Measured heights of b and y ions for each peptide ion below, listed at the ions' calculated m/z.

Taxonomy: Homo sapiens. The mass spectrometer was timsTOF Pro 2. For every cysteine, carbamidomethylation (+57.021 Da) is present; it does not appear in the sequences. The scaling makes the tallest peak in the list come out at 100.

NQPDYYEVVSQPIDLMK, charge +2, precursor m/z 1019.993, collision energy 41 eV
[391.237, 53] y3
[618.252, 70] b5
[716.401, 55] y6
[781.315, 50] b6
[910.358, 100] b7
[931.492, 67] y8
[1009.426, 66] b8
[1030.560, 69] y9
[1108.495, 10] b9
[1129.629, 44] y10
[1421.734, 57] y12
[1533.722, 70] b13

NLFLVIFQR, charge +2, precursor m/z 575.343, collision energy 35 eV
[303.178, 65] y2
[375.203, 19] b3
[450.246, 17] y3
[563.330, 8] y4
[662.398, 78] y5
[775.482, 100] y6
[922.551, 64] y7

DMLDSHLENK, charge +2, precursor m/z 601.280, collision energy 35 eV
[247.075, 85] b2
[261.156, 56] y2
[360.159, 50] b3
[390.198, 25] y3
[503.282, 60] y4
[562.218, 40] b5
[640.341, 54] y5
[699.277, 39] b6
[727.373, 90] y6
[812.361, 7] b7
[842.400, 73] y7
[941.403, 31] b8
[955.484, 100] y8
[1055.446, 23] b9

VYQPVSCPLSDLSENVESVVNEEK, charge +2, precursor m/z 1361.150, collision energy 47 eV
[618.309, 61] y5
[834.381, 69] b7
[1146.564, 14] y10
[1359.661, 70] b12
[1362.638, 100] y12

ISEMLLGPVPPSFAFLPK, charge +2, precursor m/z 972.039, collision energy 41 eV
[244.166, 41] y2
[330.166, 60] b3
[461.206, 55] b4
[504.318, 42] y4
[574.291, 100] b5
[687.375, 78] b6
[722.424, 43] y6
[744.396, 42] b7
[940.517, 19] b9
[1003.561, 27] y9
[1199.682, 28] y11
[1256.704, 23] y12
[1369.788, 38] y13

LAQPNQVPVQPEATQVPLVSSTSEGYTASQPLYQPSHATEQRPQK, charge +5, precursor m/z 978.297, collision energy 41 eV
[313.187, 73] b3
[372.224, 18] y3
[639.831, 67] y11^2
[652.341, 61] b6
[751.410, 27] b7
[785.426, 35] y6
[841.934, 47] y14^2
[890.460, 69] y15^2
[947.531, 34] b9
[954.490, 35] y16^2
[957.511, 30] y8
[998.006, 91] y17^2
[1033.524, 54] y18^2
[1075.589, 38] b10
[1084.048, 36] y19^2
[1165.580, 100] y20^2
[1194.091, 65] y21^2
[1258.612, 71] y22^2

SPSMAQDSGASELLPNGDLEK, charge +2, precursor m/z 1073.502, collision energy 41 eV
[504.266, 97] y4
[602.260, 13] b6
[675.331, 100] y6
[717.287, 61] b7
[772.384, 61] y7
[885.468, 79] y8
[932.378, 40] b10
[1148.452, 15] b12
[1214.626, 72] y11
[1374.621, 93] b14
[1471.673, 16] b15

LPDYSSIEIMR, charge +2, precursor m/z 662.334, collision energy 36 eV
[306.159, 86] y2
[326.171, 56] b3
[419.243, 48] y3
[489.234, 62] b4
[548.286, 89] y4
[576.266, 52] b5
[661.370, 36] y5
[663.298, 15] b6
[748.402, 31] y6
[776.383, 28] b7
[835.434, 100] y7
[998.498, 25] y8
[1113.525, 43] y9
[1210.577, 54] y10

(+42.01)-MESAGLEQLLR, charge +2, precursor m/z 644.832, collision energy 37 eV
[288.203, 16] y2
[303.101, 10] b2
[390.133, 21] b3
[401.287, 18] y3
[461.170, 13] b4
[518.192, 12] b5
[529.346, 28] y4
[631.276, 6] b6
[658.388, 47] y5
[760.318, 5] b7
[771.472, 54] y6
[828.494, 100] y7
[888.377, 7] b8
[899.531, 26] y8
[986.563, 36] y9
[1001.461, 7] b9
[1115.605, 21] y10

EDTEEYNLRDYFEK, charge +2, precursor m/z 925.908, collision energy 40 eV
[423.224, 79] y3
[586.287, 43] y4
[604.210, 100] b5
[857.415, 23] y6
[1084.542, 50] y8
[1150.501, 23] b9
[1376.648, 62] y10

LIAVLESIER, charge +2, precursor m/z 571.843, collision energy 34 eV
[227.175, 39] b2
[298.213, 79] b3
[304.162, 21] y2
[397.281, 42] b4
[417.246, 43] y3
[504.278, 33] y4
[633.320, 35] y5
[746.404, 70] y6
[845.473, 28] y7
[916.510, 100] y8
[1029.594, 27] y9

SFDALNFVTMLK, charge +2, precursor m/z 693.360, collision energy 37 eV
[235.108, 69] b2
[260.197, 72] y2
[350.135, 62] b3
[391.237, 39] y3
[421.172, 17] b4
[492.285, 100] y4
[534.256, 14] b5
[591.353, 58] y5
[648.299, 65] b6
[738.422, 42] y6
[795.367, 7] b7
[852.465, 45] y7
[965.549, 44] y8
[1036.586, 39] y9
[1151.613, 9] y10

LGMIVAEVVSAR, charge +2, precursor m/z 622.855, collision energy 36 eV
[302.153, 29] b3
[415.237, 35] b4
[432.257, 27] y4
[514.306, 18] b5
[531.325, 94] y5
[585.343, 14] b6
[660.367, 100] y6
[714.385, 24] b7
[731.405, 92] y7
[830.473, 96] y8
[943.557, 24] y9
[1074.598, 21] y10
[1131.619, 23] y11